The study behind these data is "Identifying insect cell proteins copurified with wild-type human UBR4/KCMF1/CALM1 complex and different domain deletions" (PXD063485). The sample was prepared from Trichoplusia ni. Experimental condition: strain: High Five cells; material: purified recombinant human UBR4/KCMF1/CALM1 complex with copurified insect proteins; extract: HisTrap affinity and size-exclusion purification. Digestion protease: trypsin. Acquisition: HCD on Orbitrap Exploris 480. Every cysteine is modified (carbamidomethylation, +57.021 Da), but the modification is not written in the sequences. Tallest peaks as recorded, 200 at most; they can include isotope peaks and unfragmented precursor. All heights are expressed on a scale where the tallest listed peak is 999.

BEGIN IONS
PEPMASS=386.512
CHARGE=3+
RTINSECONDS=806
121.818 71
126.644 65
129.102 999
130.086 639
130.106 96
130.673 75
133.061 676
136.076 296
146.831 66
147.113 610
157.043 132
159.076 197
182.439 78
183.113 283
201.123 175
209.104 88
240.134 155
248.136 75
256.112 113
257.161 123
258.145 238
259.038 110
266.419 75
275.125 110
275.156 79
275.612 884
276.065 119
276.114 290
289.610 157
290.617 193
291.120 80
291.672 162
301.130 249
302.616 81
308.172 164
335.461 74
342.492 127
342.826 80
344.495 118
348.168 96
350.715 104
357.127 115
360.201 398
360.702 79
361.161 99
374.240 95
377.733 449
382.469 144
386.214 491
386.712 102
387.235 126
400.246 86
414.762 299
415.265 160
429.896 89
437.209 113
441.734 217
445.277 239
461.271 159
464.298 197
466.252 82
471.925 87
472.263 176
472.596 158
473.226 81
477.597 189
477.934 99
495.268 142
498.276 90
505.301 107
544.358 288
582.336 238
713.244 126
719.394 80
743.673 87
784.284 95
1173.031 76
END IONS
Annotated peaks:
y1 +K: 147.113
y3 +VQ: 374.240
y4 +A: 445.277
y5 +H: 582.336
y5++: 291.672
y6 +H: 719.394
y6++: 360.201
y7++ +Y: 441.734
y8+++ +C: 348.168
b2 +DC: 276.065
b5 +YHH: 713.244
b5++: 357.127
b6 +A: 784.284
y1-H2O: 129.102
y1-NH3: 130.086
y2-H2O: 257.161
y2-NH3: 258.145
int. HAV: 308.172
imm. Y: 136.076
y1-H2O iso1: 130.106
y6++ iso1: 360.702
Peptide candidates:
1) DCYHHAVQK	0.99
Mods: only the fixed ones
Elemental formula: C49H72N16O15S
Explained intensity: 36%
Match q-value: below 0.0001
From protein: Membrane-associated protein Hem (LOC113500624, A0A7E5W9A4)
Location: 323-331
Organism: Trichoplusia ni
Neutral mass: 1156.514 Da
Residues whose order the peaks leave open: V7-Q8